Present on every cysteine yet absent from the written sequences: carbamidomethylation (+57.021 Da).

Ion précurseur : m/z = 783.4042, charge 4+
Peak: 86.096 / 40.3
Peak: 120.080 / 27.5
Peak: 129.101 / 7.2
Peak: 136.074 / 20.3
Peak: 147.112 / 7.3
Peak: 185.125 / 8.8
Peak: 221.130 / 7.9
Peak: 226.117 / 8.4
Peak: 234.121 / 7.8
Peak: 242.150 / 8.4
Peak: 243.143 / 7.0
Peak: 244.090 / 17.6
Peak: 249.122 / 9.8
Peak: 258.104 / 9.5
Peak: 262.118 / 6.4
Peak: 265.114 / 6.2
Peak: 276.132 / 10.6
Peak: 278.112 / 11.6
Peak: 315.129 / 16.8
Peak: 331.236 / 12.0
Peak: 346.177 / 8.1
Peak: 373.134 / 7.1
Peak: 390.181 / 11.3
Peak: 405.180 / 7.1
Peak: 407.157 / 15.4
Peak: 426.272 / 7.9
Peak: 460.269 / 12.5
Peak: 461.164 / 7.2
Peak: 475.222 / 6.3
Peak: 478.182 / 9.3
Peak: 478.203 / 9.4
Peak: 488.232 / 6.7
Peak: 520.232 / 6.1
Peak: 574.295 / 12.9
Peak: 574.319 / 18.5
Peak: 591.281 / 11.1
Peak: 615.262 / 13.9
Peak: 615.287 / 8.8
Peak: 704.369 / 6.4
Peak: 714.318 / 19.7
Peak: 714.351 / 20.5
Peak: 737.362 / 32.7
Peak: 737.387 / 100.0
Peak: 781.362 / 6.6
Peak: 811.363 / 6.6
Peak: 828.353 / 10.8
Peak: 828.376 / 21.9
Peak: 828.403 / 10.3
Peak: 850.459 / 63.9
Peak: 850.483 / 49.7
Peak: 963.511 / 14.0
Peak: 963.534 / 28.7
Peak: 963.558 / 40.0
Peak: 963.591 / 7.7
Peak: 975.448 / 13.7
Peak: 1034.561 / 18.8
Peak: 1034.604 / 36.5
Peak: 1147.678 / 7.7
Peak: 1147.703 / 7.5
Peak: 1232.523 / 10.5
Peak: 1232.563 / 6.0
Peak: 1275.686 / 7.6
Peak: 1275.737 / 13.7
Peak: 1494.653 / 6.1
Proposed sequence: NKDQEVNFQEYVTFLGALALIYNEALK, 99%
Elemental formula: C144H220N34O44; Mass error: -4.7 ppm; Share of listed intensity explained: 58%; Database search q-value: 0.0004; Source protein: Protein S100-A6 (S100A6, P06703); Position in protein: 63-89; Species: Homo sapiens; Precursor neutral mass: 3129.588 Da; Order not fixed by the main ion series: N1-K2, D3-E5, Q9-E10, Y11-L15, G16-A17, A25-L26
Fragment matches: 86.096 immonium L/I, 120.080 immonium F, 136.074 immonium Y, 147.112 y1, 226.117 b2-NH3, 242.150 internal LGA, 243.143 b2, 262.118 internal NF, 315.129 internal NEA, 331.236 y3, 373.134 internal DQE, 390.181 internal NFQ, 405.180 internal FQE, 407.157 internal YNE, 460.269 y4, 488.232 b8 2+, 574.319 y5, 615.262 b5, 714.351 b6, 737.387 y6, 811.363 b7-NH3, 828.376 b7, 850.459 y7, 963.558 y8, 975.448 b8, 1034.604 y9, 1147.678 y10, 1232.563 b10, 1275.737 y12

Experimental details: This sample is of Homo sapiens origin. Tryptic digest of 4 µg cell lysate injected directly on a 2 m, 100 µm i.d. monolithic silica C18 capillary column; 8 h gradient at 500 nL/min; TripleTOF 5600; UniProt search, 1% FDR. The enzyme used for digestion was trypsin. The spectra were recorded on TripleTOF 5600.